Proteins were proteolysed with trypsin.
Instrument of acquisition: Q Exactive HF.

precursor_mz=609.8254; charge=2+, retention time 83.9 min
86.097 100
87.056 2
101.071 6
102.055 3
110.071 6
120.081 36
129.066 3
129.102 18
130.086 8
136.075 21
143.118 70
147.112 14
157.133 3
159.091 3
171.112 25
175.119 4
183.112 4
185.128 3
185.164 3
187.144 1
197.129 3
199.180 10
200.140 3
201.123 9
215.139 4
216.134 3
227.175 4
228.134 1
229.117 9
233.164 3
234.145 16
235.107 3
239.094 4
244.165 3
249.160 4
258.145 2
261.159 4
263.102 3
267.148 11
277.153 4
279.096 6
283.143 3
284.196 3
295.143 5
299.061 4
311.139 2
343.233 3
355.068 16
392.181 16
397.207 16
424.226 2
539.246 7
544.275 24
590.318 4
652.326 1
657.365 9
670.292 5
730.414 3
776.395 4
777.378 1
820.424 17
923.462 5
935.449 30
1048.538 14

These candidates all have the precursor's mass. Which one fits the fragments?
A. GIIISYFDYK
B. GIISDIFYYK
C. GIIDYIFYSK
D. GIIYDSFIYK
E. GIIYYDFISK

C - GIIDYIFYSK.

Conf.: 0.99
Interpreted peaks: 86.097 Imm-L/I | 120.081 Imm-F | 129.102 y1-H2O | 130.086 y1-NH3 | 136.075 Imm-Y | 143.118 a2 | 147.112 y1 | 171.112 b2 | 199.180 int(II-CO) | 201.123 int(ID-CO) | 216.134 y2-H2O | 227.175 int(II) | 229.117 int(ID) | 233.164 int(IF-CO) | 234.145 y2 | 249.160 int(YI-CO) | 261.159 int(IF) | 277.153 int(YI) | 279.096 int(DY) | 283.143 int(FY-CO) | 284.196 b3 | 311.139 int(FY) | 392.181 int(IDY) | 397.207 y3 | 424.226 int(YIF) | 539.246 int(DYIF) | 544.275 y4 | 657.365 y5 | 820.424 y6 | 935.449 y7 | 1048.538 y8